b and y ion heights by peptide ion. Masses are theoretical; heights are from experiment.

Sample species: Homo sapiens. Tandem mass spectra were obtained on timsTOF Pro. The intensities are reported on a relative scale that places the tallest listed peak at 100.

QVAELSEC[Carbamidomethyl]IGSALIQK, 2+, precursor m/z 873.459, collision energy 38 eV
501.340 64 y4
572.377 19 y5
628.330 64 b6
716.430 100 y7
989.545 47 y9
1118.587 49 y10
1318.703 60 y12

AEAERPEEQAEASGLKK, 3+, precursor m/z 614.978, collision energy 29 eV
201.087 15 b2
272.124 33 b3
275.208 26 y2
388.292 27 y3
392.185 39 b7^2+
445.313 11 y4
456.707 44 b8^2+
466.264 25 y9^2+
520.736 61 b9^2+
532.345 75 y5
556.254 63 b10^2+
557.268 7 b5
595.307 43 y11^2+
603.382 100 y6
620.776 36 b11^2+
643.833 35 y12^2+
656.294 21 b12^2+
721.884 33 y13^2+
732.425 33 y7
783.363 71 b7
786.405 40 y14^2+
803.462 40 y8
821.923 88 y15^2+
886.445 32 y16^2+
912.406 23 b8
931.521 20 y9
1040.464 14 b9
1060.563 23 y10
1111.501 22 b10
1240.544 5 b11
1286.659 24 y12
1311.581 13 b12
1568.719 39 b15

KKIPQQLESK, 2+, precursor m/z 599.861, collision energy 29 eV
370.281 100 b3
476.271 76 y4
829.441 70 y7
836.535 58 b7
942.525 49 y8

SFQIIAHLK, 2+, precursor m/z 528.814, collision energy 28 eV
363.166 79 b3
397.256 84 y3
468.293 56 y4
581.377 98 y5
660.372 34 b6
694.461 89 y6
797.430 100 b7
822.520 95 y7

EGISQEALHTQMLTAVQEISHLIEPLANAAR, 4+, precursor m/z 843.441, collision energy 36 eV
300.155 51 b3
317.193 16 y3
356.709 65 y7^2+
387.187 19 b4
421.230 33 y8^2+
431.236 39 y4
477.772 30 y9^2+
483.238 58 b9^2+
502.273 51 y5
515.246 24 b5
533.762 57 b10^2+
534.314 39 y10^2+
597.791 39 b11^2+
602.844 39 y11^2+
615.357 16 y6
644.289 47 b6
646.359 56 y12^2+
663.311 14 b12^2+
702.902 37 y13^2+
712.410 67 y7
715.326 57 b7
719.853 75 b13^2+
767.423 19 y14^2+
770.377 38 b14^2+
805.896 40 b15^2+
831.452 39 y15^2+
841.453 58 y8
880.986 30 y16^2+
916.505 54 y17^2+
919.459 26 b17^2+
954.537 38 y9
965.469 35 b9
967.029 100 y18^2+
1023.571 7 y19^2+
1066.516 25 b10
1067.621 7 y10
1084.039 41 b20^2+
1089.091 15 y20^2+
1153.120 61 y21^2+
1194.575 37 b11
1203.644 10 y22^2+
1204.680 7 y11
1209.110 7 b22^2+
1265.652 16 b23^2+
1291.712 16 y12
1328.716 35 y24^2+
1330.173 8 b24^2+
1438.699 15 b13
1533.838 33 y14

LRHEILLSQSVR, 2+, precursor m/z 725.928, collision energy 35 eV
536.294 100 b4
689.394 94 y6
915.562 27 y8
1044.605 49 y9
1177.669 33 b10
1181.664 57 y10

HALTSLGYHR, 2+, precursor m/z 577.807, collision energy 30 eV
423.235 92 b4
475.241 65 y3
510.267 100 b5
833.426 87 y7
843.436 82 b8
946.510 19 y8
1017.548 98 y9

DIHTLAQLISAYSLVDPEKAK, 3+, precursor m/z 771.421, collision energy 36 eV
286.674 33 y5^2+
346.245 44 y3
366.177 49 b3
390.206 36 b7^2+
446.748 36 b8^2+
450.263 48 y8^2+
467.225 27 b4
475.287 40 y4
493.779 54 y9^2+
503.290 55 b9^2+
546.806 33 b10^2+
572.340 66 y5
575.311 46 y10^2+
580.309 25 b5
582.325 48 b11^2+
610.830 17 y11^2+
651.346 83 b6
654.346 18 y12^2+
687.367 48 y6
707.372 40 b13^2+
779.405 100 b7
786.436 39 y7
866.978 36 y16^2+
892.489 55 b8
899.520 9 y8
974.044 44 y18^2+
986.552 17 y9
1005.573 8 b9
1083.576 44 b20^2+
1092.605 41 b10
1149.615 53 y10
1163.642 7 b11
1220.652 26 y11
1307.684 43 y12
1420.768 7 y13

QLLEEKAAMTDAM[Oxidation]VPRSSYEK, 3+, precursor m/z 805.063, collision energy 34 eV
774.376 47 b14^2+
900.935 100 y16^2+
900.953 32 b16^2+
944.469 43 b17^2+
965.456 54 y17^2+
1069.516 37 b19^2+
1112.541 64 y9

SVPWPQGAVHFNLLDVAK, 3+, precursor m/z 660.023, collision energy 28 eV
528.795 33 y9^2+
642.359 34 y12^2+
754.915 100 y14^2+
823.410 94 b8
847.954 33 y15^2+
896.481 59 y16^2+
919.525 24 y8
1056.584 29 y9

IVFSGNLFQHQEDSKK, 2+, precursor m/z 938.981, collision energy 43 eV
362.240 84 y3
477.267 95 y4
606.309 40 y5
618.325 16 b6
731.409 100 b7
734.368 61 y6
878.477 40 b8
999.485 18 y8
1143.595 40 b10
1146.554 91 y9
1259.638 67 y10
1430.702 16 y12
1515.723 37 b13
1517.734 35 y13